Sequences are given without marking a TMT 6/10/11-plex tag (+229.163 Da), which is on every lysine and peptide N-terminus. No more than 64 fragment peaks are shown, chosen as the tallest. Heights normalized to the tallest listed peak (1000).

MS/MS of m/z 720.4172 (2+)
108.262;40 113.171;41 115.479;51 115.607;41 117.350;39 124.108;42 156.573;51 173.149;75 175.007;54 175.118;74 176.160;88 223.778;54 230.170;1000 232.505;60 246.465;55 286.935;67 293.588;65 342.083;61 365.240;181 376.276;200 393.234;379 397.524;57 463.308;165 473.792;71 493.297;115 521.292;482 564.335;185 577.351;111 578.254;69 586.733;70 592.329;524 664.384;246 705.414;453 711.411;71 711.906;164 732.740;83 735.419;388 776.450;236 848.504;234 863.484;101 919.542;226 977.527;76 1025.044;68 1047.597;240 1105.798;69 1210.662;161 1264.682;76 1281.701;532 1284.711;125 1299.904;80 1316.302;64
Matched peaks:
| m/z | ion |
|---|---|
| 376.276 | y1 +K |
| 463.308 | y2 +S |
| 577.351 | y3 +N |
| 664.384 | y4 +S |
| 735.419 | y5 +A |
| 848.504 | y6 +I |
| 919.542 | y7 +A |
| 1047.597 | y8 +Q |
| 393.234 | b1 +Y |
| 521.292 | b2 +Q |
| 592.329 | b3 +A |
| 705.414 | b4 +I |
| 776.450 | b5 +A |
| 863.484 | b6 +S |
| 977.527 | b7 +N |
| 365.240 | a1 |
| 493.297 | a2 |
| 564.335 | a3 |
| 711.411 | prec-H2O^2 |
| 711.906 | prec-NH3^2 |
| 230.170 | whole tag |
Candidates, best first:
1) YQAIASNSK, probability 99%
Mods: only the fixed ones; Molecular formula: C58[13C]8H108N14[15N]2O19; Theoretical neutral mass: 1438.8186 Da; Share of listed intensity explained: 70%; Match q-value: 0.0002; Protein's organism: Canis lupus; Precursor neutral mass: 1438.820 Da; Residues the ladder does not order: none

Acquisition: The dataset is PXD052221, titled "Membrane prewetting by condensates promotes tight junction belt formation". The sample material stems from Canis lupus familiaris. Peptides were generated by digestion with trypsin. The instrument was Orbitrap Fusion Lumos.